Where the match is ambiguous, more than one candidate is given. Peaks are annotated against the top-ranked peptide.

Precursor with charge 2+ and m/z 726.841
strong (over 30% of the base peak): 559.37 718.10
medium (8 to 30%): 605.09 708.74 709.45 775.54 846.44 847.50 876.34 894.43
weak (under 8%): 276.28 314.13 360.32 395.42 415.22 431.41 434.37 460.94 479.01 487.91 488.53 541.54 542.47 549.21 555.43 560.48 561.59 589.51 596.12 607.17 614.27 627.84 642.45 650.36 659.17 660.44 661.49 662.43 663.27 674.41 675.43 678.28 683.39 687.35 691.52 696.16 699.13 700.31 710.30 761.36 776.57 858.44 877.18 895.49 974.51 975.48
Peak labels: 360.32 = y3; 559.37 = y5; 674.41 = y6; 775.54 = y7; 846.44 = y8; 974.51 = y9; 487.91 = y9 2+; 605.09 = y11 2+; 662.43 = y12 2+; 678.28 = b6; 894.43 = b8; 660.44 = b6-H2O; 876.34 = b8-H2O; 650.36 = a6; 718.10 = precursor-H2O 2+; 560.48 = y5 M+1; 661.49 = b6-H2O M+1; 675.43 = y6 M+1; 776.57 = y7 M+1; 847.50 = y8 M+1; 877.18 = b8-H2O M+1; 895.49 = b8 M+1; 975.48 = y9 M+1
Suggested sequence: EDSFKATDQAGQR (confidence 99%)
Modified residues: none
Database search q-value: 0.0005
Protein match: Spectrin alpha chain (CGI_10025721, K1R401)
Protein positions: 427-439
Organism: Magallana gigas

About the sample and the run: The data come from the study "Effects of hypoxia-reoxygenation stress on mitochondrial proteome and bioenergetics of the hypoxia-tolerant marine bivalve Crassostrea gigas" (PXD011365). Material from Magallana gigas was analysed. Experimental condition: material: gill mitochondria. Enzyme: trypsin. Fragmentation was done with CID. Low-resolution MS/MS; allow 0.5 m/z on fragment masses.